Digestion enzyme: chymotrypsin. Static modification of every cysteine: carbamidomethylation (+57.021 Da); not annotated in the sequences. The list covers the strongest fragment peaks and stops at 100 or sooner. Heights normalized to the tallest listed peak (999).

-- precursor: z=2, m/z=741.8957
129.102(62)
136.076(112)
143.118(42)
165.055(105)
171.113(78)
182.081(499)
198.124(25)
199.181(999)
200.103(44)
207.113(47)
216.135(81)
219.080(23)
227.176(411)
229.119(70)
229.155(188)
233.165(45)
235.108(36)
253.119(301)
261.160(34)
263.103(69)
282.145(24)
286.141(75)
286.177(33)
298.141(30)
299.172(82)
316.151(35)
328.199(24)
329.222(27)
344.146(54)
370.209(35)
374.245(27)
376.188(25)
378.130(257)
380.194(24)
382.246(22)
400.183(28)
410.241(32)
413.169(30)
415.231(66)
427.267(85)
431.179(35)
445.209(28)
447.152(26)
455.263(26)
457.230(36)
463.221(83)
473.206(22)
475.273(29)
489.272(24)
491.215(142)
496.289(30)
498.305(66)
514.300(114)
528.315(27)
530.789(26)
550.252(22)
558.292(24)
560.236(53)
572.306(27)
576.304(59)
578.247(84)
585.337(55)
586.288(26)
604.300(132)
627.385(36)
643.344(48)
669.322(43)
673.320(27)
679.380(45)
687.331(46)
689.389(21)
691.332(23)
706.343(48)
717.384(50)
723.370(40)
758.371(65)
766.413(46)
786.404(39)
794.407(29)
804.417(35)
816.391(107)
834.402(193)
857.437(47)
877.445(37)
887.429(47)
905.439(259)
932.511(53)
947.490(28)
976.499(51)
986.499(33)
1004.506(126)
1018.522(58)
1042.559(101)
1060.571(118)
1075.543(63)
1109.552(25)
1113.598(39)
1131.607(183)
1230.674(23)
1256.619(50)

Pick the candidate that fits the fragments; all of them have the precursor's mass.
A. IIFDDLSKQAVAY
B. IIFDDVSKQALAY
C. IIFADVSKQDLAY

The answer is A. Tally of matched b and y ions: 17 for A, 9 for B and 7 for C.

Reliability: 99%
Assignments: 136.076 immonium Y, 143.118 int. AV-CO, 171.113 int. AV, 182.081 y1, 198.124 int. SK-H2O, 199.181 a2, 200.103 int. QA, 216.135 int. SK, 227.176 b2, 229.119 int. DL, 233.165 int. IF-CO, 235.108 y2-H2O, 253.119 y2, 261.160 int. IF, 263.103 int. FD, 298.141 int. DLS-H2O, 299.172 int. QAV, 316.151 int. DLS, 328.199 int. KQA, 344.146 int. DDL, 370.209 int. QAVA, 374.245 b3, 376.188 int. IFD, 378.130 int. FDD, 415.231 int. SKQA, 427.267 int. KQAV, 431.179 int. DDLS, 489.272 b4, 491.215 int. IFDD, 530.789 b9^2, 576.304 a5, 586.288 b5-H2O, 604.300 b5, 679.380 y6, 689.389 a6, 717.384 b6, 766.413 y7, 786.404 b7-H2O, 804.417 b7, 932.511 b8, 1042.559 b9-H2O, 1060.571 b9, 1109.552 y10, 1113.598 b10-H2O, 1131.607 b10, 1230.674 b11, 1256.619 y11